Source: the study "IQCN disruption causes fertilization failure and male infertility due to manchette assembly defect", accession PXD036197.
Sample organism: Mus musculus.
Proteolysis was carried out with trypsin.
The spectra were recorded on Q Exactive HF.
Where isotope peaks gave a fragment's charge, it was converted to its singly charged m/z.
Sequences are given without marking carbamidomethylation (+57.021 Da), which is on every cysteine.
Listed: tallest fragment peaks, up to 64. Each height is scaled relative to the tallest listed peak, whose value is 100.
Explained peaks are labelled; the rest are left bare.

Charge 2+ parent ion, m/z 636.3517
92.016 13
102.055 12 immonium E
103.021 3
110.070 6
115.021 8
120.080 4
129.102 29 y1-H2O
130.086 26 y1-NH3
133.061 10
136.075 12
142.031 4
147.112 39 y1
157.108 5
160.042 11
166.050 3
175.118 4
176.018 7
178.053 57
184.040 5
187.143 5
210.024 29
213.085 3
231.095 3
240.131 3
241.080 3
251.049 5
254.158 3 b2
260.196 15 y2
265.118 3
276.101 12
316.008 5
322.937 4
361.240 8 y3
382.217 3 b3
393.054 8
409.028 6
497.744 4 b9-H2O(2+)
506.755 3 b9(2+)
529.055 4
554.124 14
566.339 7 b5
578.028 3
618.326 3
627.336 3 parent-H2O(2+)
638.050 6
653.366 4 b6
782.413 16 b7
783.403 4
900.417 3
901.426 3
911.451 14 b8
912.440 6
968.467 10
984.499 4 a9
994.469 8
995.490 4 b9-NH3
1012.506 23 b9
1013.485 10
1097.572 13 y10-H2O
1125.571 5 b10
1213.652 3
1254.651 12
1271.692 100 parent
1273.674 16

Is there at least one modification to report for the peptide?
None.

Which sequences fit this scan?
RPQALSEETIK
Reliability: almost certain, 99%
Lower-ranked matches: nothing close

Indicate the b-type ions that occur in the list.
b2, b3, b5, b6, b7, b8, b9 and b10.

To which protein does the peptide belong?
Spermatogenesis-associated protein 31F1B (Spata31f1b, C0HKD1), residues 748 to 758 (other genes whose proteins hold it: 1).

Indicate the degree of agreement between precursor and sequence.
Computed m/z 636.3513, giving +0.6 ppm error.

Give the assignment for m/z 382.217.
m/z 382.217 corresponds to b3, i.e. the first 3 residues (RPQ), charge 1+.